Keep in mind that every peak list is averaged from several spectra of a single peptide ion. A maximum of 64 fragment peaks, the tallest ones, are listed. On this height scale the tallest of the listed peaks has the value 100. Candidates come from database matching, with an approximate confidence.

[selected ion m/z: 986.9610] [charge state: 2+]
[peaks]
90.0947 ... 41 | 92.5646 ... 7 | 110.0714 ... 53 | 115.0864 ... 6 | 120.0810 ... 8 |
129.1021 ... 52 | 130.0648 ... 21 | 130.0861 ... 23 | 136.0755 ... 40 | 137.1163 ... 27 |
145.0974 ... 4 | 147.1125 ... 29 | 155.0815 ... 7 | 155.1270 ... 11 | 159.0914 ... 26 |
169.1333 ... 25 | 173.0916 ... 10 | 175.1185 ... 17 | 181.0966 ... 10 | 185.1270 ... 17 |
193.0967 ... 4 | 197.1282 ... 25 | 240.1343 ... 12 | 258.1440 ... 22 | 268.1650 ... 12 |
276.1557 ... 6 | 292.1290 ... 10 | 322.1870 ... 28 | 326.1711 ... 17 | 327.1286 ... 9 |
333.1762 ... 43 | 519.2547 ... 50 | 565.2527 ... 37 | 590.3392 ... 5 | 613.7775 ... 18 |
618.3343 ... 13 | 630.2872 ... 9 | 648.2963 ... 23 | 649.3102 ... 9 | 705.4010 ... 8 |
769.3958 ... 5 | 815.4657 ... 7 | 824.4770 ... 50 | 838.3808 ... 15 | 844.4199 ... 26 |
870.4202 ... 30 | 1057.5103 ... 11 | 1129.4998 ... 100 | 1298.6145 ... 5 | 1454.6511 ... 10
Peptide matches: {"YQGLRHDSGDPVEWGEK": 0.99}
PTMs: none
Elemental formula: C86H125N25O29
Calculated mass: 1971.9075 Da
Cleavages seen: 10 of 16
Order not shown by the fragments: Y1-Q2, G3-R5, H6-D7, S8-D10
Matched peaks: 1129.4998 -> b10, 110.0714 -> Imm-H, 129.1021 -> y1-18, 519.2547 -> y4, 333.1762 -> y3, 136.0755 -> Imm-Y, 565.2527 -> b10(2+), 870.4202 -> b7, 147.1125 -> y1, 159.0914 -> Imm-W, 844.4199 -> y7, 197.1282 -> internal PV, 169.1333 -> internal PV-28, 130.0861 -> y1-17, 648.2963 -> y5, 258.1440 -> y2-18, 613.7775 -> b11(2+), 326.1711 -> internal PVE, 618.3343 -> b5, 292.1290 -> b2, 1454.6511 -> b13, 649.3102 -> y5+i, 630.2872 -> y5-18, 276.1557 -> y2, 590.3392 -> a5

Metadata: The specimen is from Escherichia coli. Dissociation method: HCD.